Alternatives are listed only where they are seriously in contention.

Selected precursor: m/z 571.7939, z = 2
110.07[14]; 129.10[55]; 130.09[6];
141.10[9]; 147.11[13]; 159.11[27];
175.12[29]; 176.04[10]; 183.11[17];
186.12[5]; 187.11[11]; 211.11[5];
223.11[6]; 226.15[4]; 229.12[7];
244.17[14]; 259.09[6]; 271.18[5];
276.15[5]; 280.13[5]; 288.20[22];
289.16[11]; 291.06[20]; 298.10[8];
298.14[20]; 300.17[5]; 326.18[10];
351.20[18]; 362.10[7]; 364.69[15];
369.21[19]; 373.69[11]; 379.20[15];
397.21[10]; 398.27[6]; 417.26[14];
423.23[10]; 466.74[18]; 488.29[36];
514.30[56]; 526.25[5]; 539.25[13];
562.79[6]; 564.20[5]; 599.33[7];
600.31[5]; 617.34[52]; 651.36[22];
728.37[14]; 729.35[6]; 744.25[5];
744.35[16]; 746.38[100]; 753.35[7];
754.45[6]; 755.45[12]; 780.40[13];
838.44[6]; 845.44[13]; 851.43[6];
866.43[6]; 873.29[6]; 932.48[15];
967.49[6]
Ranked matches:
1) [-17.0265]-QVSVEEAKNR [0.99]
Chemical formula: C47H79N15O18
Theoretical neutral mass: 1141.5728 Da
Explained intensity: 55%
Backbone bonds with an ion: 8 of 9
Source protein: Ras-related protein Ral-A (RALA, P11233)
Species: Homo sapiens
Measured neutral mass: 1141.573 Da
Order not fixed by the main ion series: Q1-V2
Fragment matches: 159.11: internal VS-CO; 175.12: y1; 183.11: a2; 187.11: internal VS; 211.11: b2; 229.12: internal VE; 259.09: internal EE; 280.13: b3-H2O; 289.16: y2; 298.14: b3; 300.17: y5-H2O++; 364.69: y6-H2O++; 369.21: a4; 373.69: y6++; 379.20: b4-H2O; 397.21: b4; 417.26: y3; 423.23: y7++; 466.74: y8++; 488.29: y4; 526.25: b5; 562.79: p-H2O++; 599.33: y5-H2O; 600.31: y5-NH3; 617.34: y5; 728.37: y6-H2O; 729.35: y6-NH3; 746.38: y6; 845.44: y7; 932.48: y8

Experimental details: The specimen is from Homo sapiens. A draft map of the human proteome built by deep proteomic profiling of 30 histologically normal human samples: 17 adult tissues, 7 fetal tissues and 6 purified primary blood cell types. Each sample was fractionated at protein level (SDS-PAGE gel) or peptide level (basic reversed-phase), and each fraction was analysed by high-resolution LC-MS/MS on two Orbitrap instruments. Conditions of this sample: clinical group: histologically normal; time: adult; material: frontal cortex; extract: basic reversed-phase peptide fractionation; method: basic reversed-phase fractionation, LTQ Orbitrap Elite; fraction: 03. The proteins were cleaved with trypsin. The fragmentation method was HCD.